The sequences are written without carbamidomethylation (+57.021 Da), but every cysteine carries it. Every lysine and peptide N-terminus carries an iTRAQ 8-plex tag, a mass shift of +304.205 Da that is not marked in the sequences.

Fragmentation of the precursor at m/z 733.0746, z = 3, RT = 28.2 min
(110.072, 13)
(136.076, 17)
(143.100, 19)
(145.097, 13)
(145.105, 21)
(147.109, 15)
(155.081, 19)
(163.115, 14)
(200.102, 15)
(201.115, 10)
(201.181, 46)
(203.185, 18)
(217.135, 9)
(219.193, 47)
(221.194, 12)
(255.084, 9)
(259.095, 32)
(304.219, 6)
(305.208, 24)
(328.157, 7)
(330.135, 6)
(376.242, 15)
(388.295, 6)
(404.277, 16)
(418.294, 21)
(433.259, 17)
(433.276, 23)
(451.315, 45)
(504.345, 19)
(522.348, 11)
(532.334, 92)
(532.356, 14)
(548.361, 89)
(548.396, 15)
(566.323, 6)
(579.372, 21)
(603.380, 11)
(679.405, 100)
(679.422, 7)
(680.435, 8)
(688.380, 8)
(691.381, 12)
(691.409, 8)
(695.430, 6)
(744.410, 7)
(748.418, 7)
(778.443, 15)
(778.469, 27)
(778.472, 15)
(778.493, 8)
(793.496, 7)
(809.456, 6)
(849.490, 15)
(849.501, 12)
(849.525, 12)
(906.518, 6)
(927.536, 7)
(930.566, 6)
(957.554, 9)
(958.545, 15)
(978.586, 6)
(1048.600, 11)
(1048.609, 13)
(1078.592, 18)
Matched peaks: 451.315 = y1 | 548.361 = y2 | 695.430 = y3 | 906.518 = y6 | 1078.592 = y8 | 376.242 = b1 | 433.276 = b2 | 532.334 = b3 | 679.405 = b4 | 778.472 = b5 | 849.525 = b6 | 1048.609 = b8 | 504.345 = a3 | 200.102 = int AAG | 328.157 = int QAAG
Best candidate: AGVFVAQAAGN[Deamidated]GGPFPK, good, 90%; AGVFVAQAAGNGGPFPK picked at isotope +1, speculative, 5%
Deamidation and a 13C precursor both add about 1 Da.
Molecular formula: C87[13C]14H157N25[15N]2O27
Precursor error: -6.0 ppm
Share of listed intensity explained: 41%
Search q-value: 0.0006
Measured neutral mass: 2196.202 Da

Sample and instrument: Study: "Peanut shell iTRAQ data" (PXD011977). organism=Arachis hypogaea. Recorded for this sample: run type: fraction series; material: shell; extract: high-pH reversed-phase peptide fraction; itraq channels: mixed treatment conditions. Enzymatic digestion was performed using trypsin. Instrument: TripleTOF 5600.